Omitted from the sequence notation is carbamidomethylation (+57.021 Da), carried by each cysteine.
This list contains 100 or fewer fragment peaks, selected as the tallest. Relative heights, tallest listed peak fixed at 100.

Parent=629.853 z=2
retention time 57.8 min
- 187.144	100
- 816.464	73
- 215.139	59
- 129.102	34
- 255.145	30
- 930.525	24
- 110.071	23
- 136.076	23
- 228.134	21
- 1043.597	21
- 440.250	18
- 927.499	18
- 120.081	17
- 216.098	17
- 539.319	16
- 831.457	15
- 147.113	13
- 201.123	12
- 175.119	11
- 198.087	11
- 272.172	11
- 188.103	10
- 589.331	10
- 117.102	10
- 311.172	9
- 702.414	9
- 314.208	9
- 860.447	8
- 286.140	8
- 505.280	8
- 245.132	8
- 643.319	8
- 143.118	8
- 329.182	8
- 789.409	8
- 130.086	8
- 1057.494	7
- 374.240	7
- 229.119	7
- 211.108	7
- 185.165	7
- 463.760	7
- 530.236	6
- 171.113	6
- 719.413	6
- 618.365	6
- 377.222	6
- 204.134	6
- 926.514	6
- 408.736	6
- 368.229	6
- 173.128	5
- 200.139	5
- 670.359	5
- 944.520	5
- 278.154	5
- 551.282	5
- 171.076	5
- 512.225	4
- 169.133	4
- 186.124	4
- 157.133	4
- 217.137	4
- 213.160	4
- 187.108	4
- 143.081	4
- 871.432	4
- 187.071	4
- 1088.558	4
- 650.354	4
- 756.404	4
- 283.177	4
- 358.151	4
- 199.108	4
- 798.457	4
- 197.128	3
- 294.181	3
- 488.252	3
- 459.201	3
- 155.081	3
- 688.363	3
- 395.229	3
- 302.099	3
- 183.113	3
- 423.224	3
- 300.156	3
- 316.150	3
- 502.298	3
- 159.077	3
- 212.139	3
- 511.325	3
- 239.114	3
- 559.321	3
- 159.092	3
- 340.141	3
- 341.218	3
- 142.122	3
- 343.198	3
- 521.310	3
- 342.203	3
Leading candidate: NTIVELSQGLGK (prob. 99%)
PTMs: none | Chemical formula: C54H95N15O19 | Matched intensity: 20% | Bonds covered: 9 of 11 | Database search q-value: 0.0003 | Observed mass: 1257.691 Da | Order not fixed by the main ion series: N1-T2, G9-L10
Identified fragments: y_1-H2O 129.102; y_1-NH3 130.086; y_1 147.113; y_2-H2O 186.124; y_2-NH3 187.108; a_2 188.103; b_2-H2O 198.087; y_2 204.134; b_2 216.098; b_3-H2O 311.172; b_3 329.182; y_7-NH3++ 343.198; y_4 374.240; y_5 502.298; y_6 589.331; y_7 702.414; y_8 831.457; y_9 930.525

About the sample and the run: Digestion of the proteins employed trypsin. Fragment spectra were generated by HCD and measured on Orbitrap Exploris 480.